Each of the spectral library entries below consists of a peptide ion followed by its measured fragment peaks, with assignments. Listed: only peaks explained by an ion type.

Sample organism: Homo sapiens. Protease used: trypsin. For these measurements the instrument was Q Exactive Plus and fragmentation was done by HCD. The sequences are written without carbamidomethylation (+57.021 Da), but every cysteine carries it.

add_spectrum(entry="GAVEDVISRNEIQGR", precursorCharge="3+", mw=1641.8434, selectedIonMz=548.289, ions=[
    (708.366,100,"y12++"),
    (643.843,47,"y11++"),
    (757.899,32,"y13++"),
    (586.332,18,"y10++"),
    (175.119,18,"y1"),
    (536.799,17,"y9++"),
    (699.865,12,"y12-H2O++ 13C"),
    (699.368,12,"y12-H2O++"),
    (480.254,8,"y8++"),
    (1072.588,8,"y9"),
    (228.133,8,"b3")
])
P(correct): 0.99